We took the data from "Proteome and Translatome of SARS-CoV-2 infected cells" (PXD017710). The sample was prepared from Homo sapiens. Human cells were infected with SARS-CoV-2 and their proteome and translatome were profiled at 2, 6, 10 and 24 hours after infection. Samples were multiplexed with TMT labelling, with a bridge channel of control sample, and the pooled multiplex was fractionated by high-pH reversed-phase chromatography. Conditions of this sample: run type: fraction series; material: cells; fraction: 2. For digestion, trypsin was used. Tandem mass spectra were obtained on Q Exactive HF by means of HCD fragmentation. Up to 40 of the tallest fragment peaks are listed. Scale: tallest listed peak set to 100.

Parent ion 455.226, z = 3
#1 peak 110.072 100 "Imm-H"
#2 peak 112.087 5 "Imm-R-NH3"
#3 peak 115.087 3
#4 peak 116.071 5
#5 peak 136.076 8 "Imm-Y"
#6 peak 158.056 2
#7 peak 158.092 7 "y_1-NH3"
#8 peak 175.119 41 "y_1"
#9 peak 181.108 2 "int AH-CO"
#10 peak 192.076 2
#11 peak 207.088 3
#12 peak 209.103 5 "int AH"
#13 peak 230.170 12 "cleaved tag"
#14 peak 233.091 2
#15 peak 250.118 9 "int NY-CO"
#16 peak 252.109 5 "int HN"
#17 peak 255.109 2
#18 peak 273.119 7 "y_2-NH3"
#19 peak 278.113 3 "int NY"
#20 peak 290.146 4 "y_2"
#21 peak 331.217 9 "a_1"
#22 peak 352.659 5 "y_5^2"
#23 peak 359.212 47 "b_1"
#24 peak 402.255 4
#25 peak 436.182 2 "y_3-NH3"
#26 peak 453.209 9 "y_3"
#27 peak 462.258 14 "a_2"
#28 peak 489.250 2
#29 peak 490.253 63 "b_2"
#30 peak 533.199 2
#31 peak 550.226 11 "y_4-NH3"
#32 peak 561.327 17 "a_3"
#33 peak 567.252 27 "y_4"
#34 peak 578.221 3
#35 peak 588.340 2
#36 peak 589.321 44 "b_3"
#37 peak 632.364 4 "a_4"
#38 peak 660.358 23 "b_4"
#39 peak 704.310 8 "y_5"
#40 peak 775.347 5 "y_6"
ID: (+229.16)-EMVAHNYDR, probability 0.99
PTMs: a TMT 6/10/11-plex tag on the N-terminus
Backbone bonds with an ion: 8 of 8
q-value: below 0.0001
Species: Homo sapiens
Observed mass: 1362.656 Da